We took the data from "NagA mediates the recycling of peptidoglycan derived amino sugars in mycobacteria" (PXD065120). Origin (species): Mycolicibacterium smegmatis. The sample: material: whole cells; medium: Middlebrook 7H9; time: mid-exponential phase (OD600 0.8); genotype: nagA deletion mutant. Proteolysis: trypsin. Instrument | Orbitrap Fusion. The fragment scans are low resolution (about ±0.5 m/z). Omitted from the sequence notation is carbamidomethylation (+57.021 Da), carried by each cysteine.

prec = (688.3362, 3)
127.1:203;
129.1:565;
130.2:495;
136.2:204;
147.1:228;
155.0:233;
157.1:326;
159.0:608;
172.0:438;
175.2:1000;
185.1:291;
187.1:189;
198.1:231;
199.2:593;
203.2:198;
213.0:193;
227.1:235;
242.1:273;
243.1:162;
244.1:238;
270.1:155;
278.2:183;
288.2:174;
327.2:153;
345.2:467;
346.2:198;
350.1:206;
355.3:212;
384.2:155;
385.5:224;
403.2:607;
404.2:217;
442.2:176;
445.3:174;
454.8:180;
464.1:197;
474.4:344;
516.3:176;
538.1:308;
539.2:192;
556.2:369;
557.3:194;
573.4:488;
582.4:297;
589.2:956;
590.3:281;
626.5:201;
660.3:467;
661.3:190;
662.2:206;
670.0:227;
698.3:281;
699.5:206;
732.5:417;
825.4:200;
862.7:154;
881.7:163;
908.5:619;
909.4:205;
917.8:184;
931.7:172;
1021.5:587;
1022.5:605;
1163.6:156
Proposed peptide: TTFEFVHDGLGAQSGIGGGGR
Reliability: almost certain
Formula: C89H135N27O30; Monoisotopic mass: 2061.9868 Da; Mass error: -0.0 ppm; Explained intensity: 24%; Backbone bonds with an ion: 9 of 20; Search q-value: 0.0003; Species: Mycolicibacterium smegmatis; Precursor neutral mass: 2061.987 Da; Stretches of unproven order: E4-F5, H7-Q13
Ions assigned:
175.2  y(1)
403.2  y(5)
573.4  y(7)
660.3  y(8)
157.1  y(1)-H2O
185.1  b(2)-H2O
670.0  y(15)++
404.2  y(5) isotope
350.1  b(3)
626.5  b(5)
203.2  b(2)
661.3  y(8) isotope
516.3  y(6)